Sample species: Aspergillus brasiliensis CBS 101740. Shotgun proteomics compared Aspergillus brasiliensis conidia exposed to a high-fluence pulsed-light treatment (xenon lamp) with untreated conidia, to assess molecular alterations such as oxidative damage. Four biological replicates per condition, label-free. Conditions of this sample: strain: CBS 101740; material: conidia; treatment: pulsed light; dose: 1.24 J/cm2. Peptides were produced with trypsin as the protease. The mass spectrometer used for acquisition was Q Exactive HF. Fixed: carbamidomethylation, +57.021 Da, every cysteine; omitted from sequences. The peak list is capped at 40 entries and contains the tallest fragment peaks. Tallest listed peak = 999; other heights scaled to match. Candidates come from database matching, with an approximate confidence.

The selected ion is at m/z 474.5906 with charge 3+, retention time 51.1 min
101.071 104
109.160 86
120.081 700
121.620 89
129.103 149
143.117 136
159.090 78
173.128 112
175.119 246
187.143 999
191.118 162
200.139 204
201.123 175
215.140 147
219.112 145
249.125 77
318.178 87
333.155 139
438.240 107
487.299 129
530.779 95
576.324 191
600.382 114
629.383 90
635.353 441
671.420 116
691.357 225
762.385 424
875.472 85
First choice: TIFANIADICKR
Confidence: near certain
Modifications: only the fixed ones; Monoisotopic mass: 1420.7497 Da; Mass error: +0.2 ppm; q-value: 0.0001; Protein match: Translation initiation factor IF2/IF5 domain-containing protein (ASPBRDRAFT_191860, A0A1L9UV84); Location: 169-180; Order taken from the database: T1-I2, A4-N5, I9-K11
Fragment annotation: imm. F at 120.081 | y1 at 175.119 | a2 at 187.143 | int FA-CO at 191.118 | b2 at 215.140 | int FA at 219.112 | int FAN at 333.155 | y7²⁺ at 438.240 | y9²⁺ at 530.779 | y4 at 576.324 | y5 at 691.357 | y6 at 762.385 | y7 at 875.472